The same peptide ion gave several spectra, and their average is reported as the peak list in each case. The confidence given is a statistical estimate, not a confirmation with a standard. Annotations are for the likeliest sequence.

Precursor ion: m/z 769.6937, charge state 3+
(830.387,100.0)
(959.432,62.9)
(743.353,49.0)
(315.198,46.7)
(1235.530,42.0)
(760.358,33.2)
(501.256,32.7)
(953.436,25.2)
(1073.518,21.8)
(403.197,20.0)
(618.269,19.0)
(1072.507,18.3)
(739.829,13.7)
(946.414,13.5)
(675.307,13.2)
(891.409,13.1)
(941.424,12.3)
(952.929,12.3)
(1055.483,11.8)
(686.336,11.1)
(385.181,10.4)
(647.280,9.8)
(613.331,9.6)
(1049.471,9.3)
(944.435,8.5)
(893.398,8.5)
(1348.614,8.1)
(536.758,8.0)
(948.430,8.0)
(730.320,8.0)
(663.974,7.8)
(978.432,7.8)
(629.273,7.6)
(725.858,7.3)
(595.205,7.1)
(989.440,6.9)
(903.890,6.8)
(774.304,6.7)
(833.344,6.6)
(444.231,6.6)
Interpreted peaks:
m/z 315.198: y3 +PAK
m/z 444.231: y4 +E
m/z 501.256: y5 +G
m/z 686.336: y7 +NA
m/z 743.353: y8 +G
m/z 830.387: y9 +S
m/z 959.432: y10 +E
m/z 1072.507: y11 +L
m/z 536.758: y11^2+
m/z 952.929: y19^2+
m/z 403.197: b4
m/z 613.331: b6 +PI
m/z 760.358: b7 +M[Oxidation]
m/z 891.409: b8 +M
m/z 978.432: b9 +S
m/z 1049.471: b10 +A
m/z 1235.530: b12 +GE
m/z 1348.614: b13 +L
m/z 941.424: y10-H2O
m/z 1055.483: y11-NH3
m/z 385.181: b4-H2O
m/z 647.280: PIM[Oxidation]MSA internal
m/z 953.436: y19^2+ isotope
m/z 1073.518: y11 isotope
Peptide: MGITPIM[Oxidation]MSAGELESGNAGEPAK
How sure: 90%
Could also be: MGITPIMM[Oxidation]SAGELESGNAGEPAK (confidence 5%)
Too few site-determining ions to place the modification firmly.
Modified residues: oxidation on M7
Chemical formula: C95H159N25O35S3
Theoretical neutral mass: 2306.0593 Da
Backbone bonds with an ion: 14 of 22
Species: Zea mays
Residues whose order the peaks leave open: M1-T4, P5-I6, G11-E12, N17-A18, P21-K23

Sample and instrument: The sample was obtained from Zea mays. These are CID spectra.